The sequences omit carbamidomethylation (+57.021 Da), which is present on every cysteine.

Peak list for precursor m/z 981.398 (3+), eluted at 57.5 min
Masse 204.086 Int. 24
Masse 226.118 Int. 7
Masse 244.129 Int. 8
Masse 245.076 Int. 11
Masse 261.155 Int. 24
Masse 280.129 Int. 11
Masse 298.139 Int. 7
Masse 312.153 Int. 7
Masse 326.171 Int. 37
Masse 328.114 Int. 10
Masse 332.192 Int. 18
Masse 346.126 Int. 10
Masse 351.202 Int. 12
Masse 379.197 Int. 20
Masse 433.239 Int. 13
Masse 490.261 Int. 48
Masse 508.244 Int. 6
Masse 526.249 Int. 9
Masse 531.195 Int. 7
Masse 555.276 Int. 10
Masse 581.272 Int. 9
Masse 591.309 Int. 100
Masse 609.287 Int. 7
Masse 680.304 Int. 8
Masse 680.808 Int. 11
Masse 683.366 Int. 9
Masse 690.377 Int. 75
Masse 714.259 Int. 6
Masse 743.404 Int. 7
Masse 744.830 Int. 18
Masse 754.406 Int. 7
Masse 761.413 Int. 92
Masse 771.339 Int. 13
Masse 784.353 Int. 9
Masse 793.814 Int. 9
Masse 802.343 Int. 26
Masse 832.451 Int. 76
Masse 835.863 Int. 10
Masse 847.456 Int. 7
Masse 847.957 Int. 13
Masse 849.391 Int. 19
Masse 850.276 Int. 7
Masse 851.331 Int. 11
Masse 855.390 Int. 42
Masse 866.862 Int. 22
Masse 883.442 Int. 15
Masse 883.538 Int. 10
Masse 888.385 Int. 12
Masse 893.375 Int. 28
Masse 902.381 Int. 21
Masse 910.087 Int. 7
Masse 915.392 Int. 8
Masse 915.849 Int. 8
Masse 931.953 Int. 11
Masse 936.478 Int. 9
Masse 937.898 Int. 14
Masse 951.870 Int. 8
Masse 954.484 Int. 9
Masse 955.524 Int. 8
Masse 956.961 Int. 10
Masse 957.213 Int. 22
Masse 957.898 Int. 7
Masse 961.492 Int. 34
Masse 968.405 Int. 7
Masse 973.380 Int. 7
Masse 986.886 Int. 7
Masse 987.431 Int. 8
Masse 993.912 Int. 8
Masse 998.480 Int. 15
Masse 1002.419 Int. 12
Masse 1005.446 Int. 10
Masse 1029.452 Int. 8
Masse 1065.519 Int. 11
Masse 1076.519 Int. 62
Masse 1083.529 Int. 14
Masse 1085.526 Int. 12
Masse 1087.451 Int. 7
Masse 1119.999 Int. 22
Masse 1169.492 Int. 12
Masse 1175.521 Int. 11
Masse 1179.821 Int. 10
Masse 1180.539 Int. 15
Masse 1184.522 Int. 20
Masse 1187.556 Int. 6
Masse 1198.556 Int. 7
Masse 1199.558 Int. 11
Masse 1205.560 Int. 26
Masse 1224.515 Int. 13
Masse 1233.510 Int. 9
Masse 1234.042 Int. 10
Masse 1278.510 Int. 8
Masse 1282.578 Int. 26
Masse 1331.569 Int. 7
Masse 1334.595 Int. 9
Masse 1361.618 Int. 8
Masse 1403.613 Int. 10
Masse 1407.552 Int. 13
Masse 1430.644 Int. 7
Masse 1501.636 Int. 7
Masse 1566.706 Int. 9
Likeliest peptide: EAPVETQKAEDY[Phospho]S[Phospho]EEDEAAVTGTANK
Match confidence: 0.98
Modifications: phosphorylation on Y12 and phosphorylation on S13
Calculated monoisotopic mass: 2941.1791 Da
Share of listed intensity explained: 51%
Bond coverage: 18 of 25
Protein match: Amyloid-beta precursor-like protein (Q06BR2)
Position in protein: 443-468
Identified fragments:
244.13 y2-NH3
245.08 ED internal
261.16 y2
280.13 b3-H2O
298.14 b3
326.17 PVE internal
332.19 y3
379.20 b4-H2O
433.24 y4
490.26 y5
526.25 b5
555.28 PVETQ internal
591.31 y6
609.29 b6-H2O
683.37 PVETQK internal
690.38 y7
743.40 y8-H2O
761.41 y8
832.45 y9
883.44 b8
936.48 b9-H2O
954.48 b9
961.49 y10
1065.52 b10-H2O
1076.52 y11
1083.53 b10
1180.54 b11-H2O
1187.56 y12-H2O
1198.56 b11
1205.56 y12
1224.52 y22-H3PO4 2+
1334.60 y13
1403.61 y14-H3PO4

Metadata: The study covers Homo sapiens and Doryteuthis pealeii. The peptides result from digestion with trypsin. Setup: Orbitrap Exploris 480, HCD.